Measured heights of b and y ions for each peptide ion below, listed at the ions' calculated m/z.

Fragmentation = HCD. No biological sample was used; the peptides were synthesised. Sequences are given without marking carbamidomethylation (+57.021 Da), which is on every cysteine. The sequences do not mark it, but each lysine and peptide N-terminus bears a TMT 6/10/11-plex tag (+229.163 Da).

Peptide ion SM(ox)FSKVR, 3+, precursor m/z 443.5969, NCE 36
175.119: 100 <y1>
274.187: 6 <y2>
316.226: 14 <y3²⁺>
317.202: 16 <b1>
359.742: 8 <y4²⁺>
433.276: 20 <y5²⁺>
464.238: 17 <b2>
506.794: 2 <y6²⁺>
528.302: 25 <b5²⁺>
577.836: 5 <b6²⁺>
611.306: 2 <b3>
718.477: 2 <y4>

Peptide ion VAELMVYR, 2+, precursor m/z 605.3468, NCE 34
175.119: 74 <y1>
329.239: 38 <b1>
338.182: 8 <y2>
400.276: 8 <b2>
437.251: 2 <y3>
529.318: 40 <b3>
568.291: 8 <y4>
642.402: 70 <b4>
681.375: 32 <y5>
773.443: 100 <b5>
810.418: 16 <y6>
872.511: 61 <b6>
881.455: 72 <y7>
1035.575: 23 <b7>

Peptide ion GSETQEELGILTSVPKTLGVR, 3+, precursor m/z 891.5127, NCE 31
175.119: 22 <y1>
274.187: 1 <y2>
287.192: 5 <b1>
331.209: 7 <y3>
374.224: 3 <b2>
444.293: 4 <y4>
500.329: 41 <y7²⁺>
503.266: 17 <b3>
545.341: 5 <y5>
549.863: 10 <y8²⁺>
593.379: 12 <y9²⁺>
604.314: 10 <b4>
643.903: 23 <y10²⁺>
700.445: 30 <y11²⁺>
732.373: 19 <b5>
756.987: 10 <y12²⁺>
785.498: 21 <y13²⁺>
842.040: 21 <y14²⁺>
861.415: 24 <b6>
902.598: 2 <y6>
906.561: 8 <y15²⁺>
971.083: 6 <y16²⁺>
990.458: 47 <b7>
999.651: 100 <y7>
1035.112: 4 <y17²⁺>
1064.599: 5 <b16²⁺>
1085.636: 9 <y18²⁺>
1098.720: 15 <y8>
1103.542: 20 <b8>
1115.123: 4 <b17²⁺>
1150.157: 2 <y19²⁺>
1160.563: 65 <b9>
1185.752: 29 <y9>
1193.673: 2 <y20²⁺>
1200.175: 4 <b19²⁺>
1249.710: 15 <b20²⁺>
1273.647: 25 <b10>
1286.799: 43 <y10>
1386.731: 8 <b11>
1399.883: 25 <y11>
1487.779: 2 <b12>
1512.968: 3 <y12>
1569.989: 8 <y13>
1673.880: 2 <b14>

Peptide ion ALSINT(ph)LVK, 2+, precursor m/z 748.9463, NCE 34
301.207: 44 <b1>
376.276: 100 <y1>
414.291: 42 <b2>
475.344: 30 <y2>
501.323: 33 <b3>
588.428: 46 <y3>
614.407: 31 <b4>
728.450: 26 <b5>
883.485: 2 <y5>
1083.601: 4 <y7>
1121.617: 6 <b8>

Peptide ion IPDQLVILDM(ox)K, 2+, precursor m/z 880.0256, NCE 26
343.254: 100 <b1>
376.276: 5 <y1>
440.307: 1 <b2>
523.311: 26 <y2>
555.334: 35 <b3>
638.338: 8 <y3>
683.393: 4 <b4>
708.902: 13 <y10²⁺>
751.422: 9 <y4>
796.477: 7 <b5>
864.506: 11 <y5>
895.545: 9 <b6>
963.575: 5 <y6>
1008.629: 7 <b7>
1076.659: 3 <y7>
1121.713: 5 <b8>
1204.717: 15 <y8>
1236.740: 22 <b9>
1319.744: 2 <y9>
1416.797: 52 <y10>

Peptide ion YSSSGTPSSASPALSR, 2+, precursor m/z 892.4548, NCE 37
175.119: 47 <y1>
262.151: 11 <y2>
375.235: 6 <y3>
393.234: 69 <b1>
446.272: 2 <y4>
480.266: 39 <b2>
486.759: 2 <y10²⁺>
537.283: 2 <y11²⁺>
543.325: 32 <y5>
567.298: 26 <b3>
630.357: 15 <y6>
654.330: 27 <b4>
696.342: 2 <y15²⁺>
701.394: 12 <y7>
711.351: 40 <b5>
788.426: 12 <y8>
812.399: 100 <b6>
875.458: 9 <y9>
909.452: 2 <b7>
972.511: 89 <y10>
996.484: 12 <b8>
1073.559: 10 <y11>
1083.516: 15 <b9>
1130.580: 27 <y12>
1154.553: 22 <b10>
1217.612: 26 <y13>
1241.585: 33 <b11>
1304.644: 29 <y14>
1391.676: 61 <y15>
1409.675: 7 <b13>
1522.759: 4 <b14>

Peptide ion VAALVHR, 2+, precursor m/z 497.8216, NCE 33
175.119: 100 <y1>
312.178: 6 <y2>
329.239: 25 <b1>
400.276: 13 <b2>
410.766: 14 <b6²⁺>
471.313: 15 <b3>
584.397: 37 <b4>
595.367: 6 <y5>
666.405: 39 <y6>
683.465: 71 <b5>
820.524: 24 <b6>

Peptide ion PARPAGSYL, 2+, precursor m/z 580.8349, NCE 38
132.102: 43 <y1>
295.165: 91 <y2>
326.211: 4 <b4²⁺>
361.729: 21 <b5²⁺>
390.240: 19 <b6²⁺>
398.260: 37 <b2>
433.756: 90 <b7²⁺>
515.288: 100 <b8²⁺>
554.361: 35 <b3>
607.309: 66 <y6>
779.473: 12 <b6>
834.447: 21 <y8>
866.505: 21 <b7>
1029.568: 7 <b8>

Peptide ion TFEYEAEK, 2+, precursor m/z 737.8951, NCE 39
331.218: 94 <b1>
376.276: 100 <y1>
478.286: 35 <b2>
505.318: 33 <y2>
576.355: 57 <y3>
607.329: 71 <b3>
705.398: 26 <y4>
770.392: 26 <b4>
868.461: 30 <y5>
899.435: 46 <b5>
970.472: 21 <b6>
997.504: 15 <y6>
1099.515: 19 <b7>
1144.572: 18 <y7>